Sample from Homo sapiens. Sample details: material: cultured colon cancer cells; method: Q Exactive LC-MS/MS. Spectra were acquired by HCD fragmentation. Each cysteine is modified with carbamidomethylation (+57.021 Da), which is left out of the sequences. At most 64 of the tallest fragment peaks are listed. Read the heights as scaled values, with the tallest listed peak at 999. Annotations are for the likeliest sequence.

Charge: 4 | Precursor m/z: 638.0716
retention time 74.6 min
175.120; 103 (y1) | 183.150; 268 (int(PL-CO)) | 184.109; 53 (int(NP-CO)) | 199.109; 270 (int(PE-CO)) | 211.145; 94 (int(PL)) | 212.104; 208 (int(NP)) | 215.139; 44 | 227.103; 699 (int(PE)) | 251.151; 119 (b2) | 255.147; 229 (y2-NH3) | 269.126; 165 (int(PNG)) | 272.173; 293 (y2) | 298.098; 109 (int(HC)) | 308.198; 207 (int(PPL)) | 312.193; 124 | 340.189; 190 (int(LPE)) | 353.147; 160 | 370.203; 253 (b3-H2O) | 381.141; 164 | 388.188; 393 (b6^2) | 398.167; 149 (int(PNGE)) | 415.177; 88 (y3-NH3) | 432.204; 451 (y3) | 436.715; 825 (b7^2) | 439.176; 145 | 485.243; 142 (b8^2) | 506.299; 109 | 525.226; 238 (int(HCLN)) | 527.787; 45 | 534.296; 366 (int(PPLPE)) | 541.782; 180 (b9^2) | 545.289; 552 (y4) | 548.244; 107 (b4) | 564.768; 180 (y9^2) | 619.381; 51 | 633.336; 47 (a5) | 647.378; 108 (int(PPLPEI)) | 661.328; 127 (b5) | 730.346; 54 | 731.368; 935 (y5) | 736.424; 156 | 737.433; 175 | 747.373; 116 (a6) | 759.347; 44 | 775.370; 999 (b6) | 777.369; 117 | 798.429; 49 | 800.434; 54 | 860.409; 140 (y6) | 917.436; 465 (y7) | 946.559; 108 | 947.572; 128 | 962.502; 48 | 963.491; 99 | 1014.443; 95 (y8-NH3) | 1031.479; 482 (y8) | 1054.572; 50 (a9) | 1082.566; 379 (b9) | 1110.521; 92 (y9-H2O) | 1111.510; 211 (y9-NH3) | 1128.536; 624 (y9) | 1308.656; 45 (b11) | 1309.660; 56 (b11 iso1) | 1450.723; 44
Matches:
#1 HIHCLNPPLPEIPNGEWLCPR: 70%
#2 HLHCLNPPLPEIPNGEWLCPR: 25%
Observed mass: 2548.257 Da